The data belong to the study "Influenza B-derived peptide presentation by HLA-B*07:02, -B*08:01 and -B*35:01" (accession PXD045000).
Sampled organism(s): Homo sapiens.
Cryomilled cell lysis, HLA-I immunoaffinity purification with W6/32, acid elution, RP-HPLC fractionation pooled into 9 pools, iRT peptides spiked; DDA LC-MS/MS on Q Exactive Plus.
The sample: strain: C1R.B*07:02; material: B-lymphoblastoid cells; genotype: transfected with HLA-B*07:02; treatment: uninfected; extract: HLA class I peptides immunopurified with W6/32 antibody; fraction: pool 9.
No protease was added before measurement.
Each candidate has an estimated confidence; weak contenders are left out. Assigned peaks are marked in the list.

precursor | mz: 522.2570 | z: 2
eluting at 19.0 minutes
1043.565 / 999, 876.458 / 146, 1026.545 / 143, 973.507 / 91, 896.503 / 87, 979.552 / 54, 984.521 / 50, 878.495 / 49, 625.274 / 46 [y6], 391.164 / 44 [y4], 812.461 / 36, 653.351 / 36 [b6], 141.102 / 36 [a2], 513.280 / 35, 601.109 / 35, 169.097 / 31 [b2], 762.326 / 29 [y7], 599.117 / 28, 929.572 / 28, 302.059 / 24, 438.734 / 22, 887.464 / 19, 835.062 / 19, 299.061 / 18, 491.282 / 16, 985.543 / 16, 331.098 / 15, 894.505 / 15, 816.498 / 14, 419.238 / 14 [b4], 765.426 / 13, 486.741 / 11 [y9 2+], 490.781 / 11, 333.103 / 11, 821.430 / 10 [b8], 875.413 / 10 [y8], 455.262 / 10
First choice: APLHPHPAGM[Oxidation], probability 0.90
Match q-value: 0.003
Taxon: Homo sapiens
Order not shown by the fragments: P5-H6, P7-A8, G9-M10